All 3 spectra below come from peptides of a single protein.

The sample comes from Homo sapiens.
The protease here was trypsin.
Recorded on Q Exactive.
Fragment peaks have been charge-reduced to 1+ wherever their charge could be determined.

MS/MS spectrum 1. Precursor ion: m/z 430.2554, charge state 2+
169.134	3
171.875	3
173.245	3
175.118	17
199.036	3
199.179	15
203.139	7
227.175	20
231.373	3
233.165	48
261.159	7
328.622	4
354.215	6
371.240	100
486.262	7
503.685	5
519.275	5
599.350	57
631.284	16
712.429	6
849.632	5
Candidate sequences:
  FLLDPVR (prob. 99%)
Fragment annotation: y1 +R = 175.118 | y3 +PV = 371.240 | y4 +D = 486.262 | y5 +L = 599.350 | y6 +L = 712.429 | b2 +FL = 261.159 | y3-NH3 = 354.215 | a2 = 233.165 | int(LL-CO) = 199.179 | int(LL) = 227.175

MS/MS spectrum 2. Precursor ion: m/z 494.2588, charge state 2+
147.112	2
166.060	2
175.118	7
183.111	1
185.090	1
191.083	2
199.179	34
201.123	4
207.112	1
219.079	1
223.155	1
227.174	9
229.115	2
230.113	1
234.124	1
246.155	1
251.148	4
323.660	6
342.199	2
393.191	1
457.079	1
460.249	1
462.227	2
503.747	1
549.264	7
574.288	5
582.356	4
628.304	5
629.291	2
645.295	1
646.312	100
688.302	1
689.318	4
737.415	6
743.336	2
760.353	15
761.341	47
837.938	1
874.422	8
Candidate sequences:
  IIDPSTGER (prob. 99%)
Fragment annotation: y1 +R = 175.118 | y4 +TGE = 462.227 | y5 +S = 549.264 | y6 +P = 646.312 | y6^2 = 323.660 | y7 +D = 761.341 | y8 +I = 874.422 | b2 +II = 227.174 | b3 +D = 342.199 | y6-H2O = 628.304 | y6-NH3 = 629.291 | y7-H2O = 743.336 | a2 = 199.179 | int(PS) = 185.090 | int(ID-CO) = 201.123 | int(ID) = 229.115

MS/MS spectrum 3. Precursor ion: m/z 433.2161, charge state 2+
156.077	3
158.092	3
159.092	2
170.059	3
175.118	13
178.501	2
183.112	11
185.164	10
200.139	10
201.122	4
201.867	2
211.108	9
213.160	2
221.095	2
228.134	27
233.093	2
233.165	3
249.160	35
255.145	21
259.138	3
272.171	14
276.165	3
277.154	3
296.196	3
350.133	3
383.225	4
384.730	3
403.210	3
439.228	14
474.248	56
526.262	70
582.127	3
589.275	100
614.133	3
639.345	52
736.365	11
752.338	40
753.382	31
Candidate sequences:
  LYDAMPR (prob. 99%)
Fragment annotation: y1 +R = 175.118 | y2 +P = 272.171 | y3 +M = 403.210 | y4 +A = 474.248 | y5 +D = 589.275 | y6 +Y = 752.338 | b2 +LY = 277.154 | y1-NH3 = 158.092 | y2-NH3 = 255.145 | a2 = 249.160 | int(YDA) = 350.133

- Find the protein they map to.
  Plectin (PLEC, Q15149).